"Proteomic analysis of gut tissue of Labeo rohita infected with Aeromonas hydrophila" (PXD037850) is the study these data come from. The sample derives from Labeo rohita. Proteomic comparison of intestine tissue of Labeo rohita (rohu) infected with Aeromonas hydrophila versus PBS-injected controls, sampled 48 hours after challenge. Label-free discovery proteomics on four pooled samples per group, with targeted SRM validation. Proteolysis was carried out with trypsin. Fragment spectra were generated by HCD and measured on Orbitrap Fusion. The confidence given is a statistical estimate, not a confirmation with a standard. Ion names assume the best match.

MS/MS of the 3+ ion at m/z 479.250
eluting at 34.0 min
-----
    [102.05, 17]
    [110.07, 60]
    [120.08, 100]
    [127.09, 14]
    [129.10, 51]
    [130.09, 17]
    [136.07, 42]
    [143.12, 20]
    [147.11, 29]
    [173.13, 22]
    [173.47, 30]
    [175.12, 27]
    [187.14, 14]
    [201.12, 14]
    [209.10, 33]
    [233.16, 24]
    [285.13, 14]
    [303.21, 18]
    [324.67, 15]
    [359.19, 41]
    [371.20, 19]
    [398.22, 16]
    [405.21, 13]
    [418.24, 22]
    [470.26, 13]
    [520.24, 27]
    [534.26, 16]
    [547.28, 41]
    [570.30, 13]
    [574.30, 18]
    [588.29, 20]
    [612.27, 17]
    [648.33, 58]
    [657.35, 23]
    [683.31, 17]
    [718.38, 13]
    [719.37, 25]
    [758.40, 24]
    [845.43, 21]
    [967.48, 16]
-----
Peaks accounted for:
147.11 y1 +K
303.21 y2 +R
418.24 y3 +D
547.28 y4 +E
648.33 y5 +T
324.67 y5^2
719.37 y6 +A
967.48 y8 +TF
588.29 y10^2 +HA
398.22 b3 +LFH
570.30 b5 +AT
359.19 b6^2 +F
129.10 y1-H2O
130.09 y1-NH3
233.16 a2
209.10 int. HA
285.13 int. FH
102.05 E immonium
110.07 H immonium
120.08 F immonium
Candidates: {"LFHATFATEDRK": "almost certain"}
Mods: none; Matched intensity: 61%; Backbone bonds with an ion: 10 of 11; Protein: Enoyl-CoA hydratase, mitochondrial (H4Q32_009207, A0ABQ8M4J2); Protein's organism: Labeo rohita